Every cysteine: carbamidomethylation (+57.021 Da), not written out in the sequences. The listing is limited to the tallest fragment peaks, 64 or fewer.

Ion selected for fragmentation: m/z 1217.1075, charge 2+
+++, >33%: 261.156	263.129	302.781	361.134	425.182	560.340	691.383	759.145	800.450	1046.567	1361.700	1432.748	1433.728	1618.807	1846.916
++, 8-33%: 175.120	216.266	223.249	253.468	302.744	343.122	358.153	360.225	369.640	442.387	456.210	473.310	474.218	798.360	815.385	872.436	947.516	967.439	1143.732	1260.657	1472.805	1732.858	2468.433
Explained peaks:
261.156  y2 +NK
360.225  y3 +V
473.310  y4 +L
560.340  y5 +S
691.383  y6 +M
1046.567  y9 +NQL
1260.657  y11 +DV
1361.700  y12 +T
1432.748  y13 +A
1618.807  y14 +W
1732.858  y15 +N
1846.916  y16 +N
361.134  b4
474.218  b5 +I
815.385  b8 +LNN
343.122  b4-H2O
456.210  b5-H2O
798.360  b8-NH3
Candidates: {"SASDILNNWATDVNQLMSLVNK": "secure, 99%"}
Mods: none
Formula: C104H169N29O36S
Monoisotopic mass: 2432.2006 Da
Precursor error: -0.1 ppm
Intensity explained: 59%
Protein: GH11341p (Rpn5, Q9V3Z4)
Organism: Drosophila melanogaster
Precursor neutral mass: 2432.200 Da

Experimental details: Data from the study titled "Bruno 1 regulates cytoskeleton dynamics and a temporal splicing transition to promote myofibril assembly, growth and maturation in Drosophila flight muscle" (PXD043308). The sample derives from Drosophila melanogaster. Experimental condition: material: flight muscle. Protease used: trypsin. The spectra come from Q Exactive HF, and fragmentation was by HCD.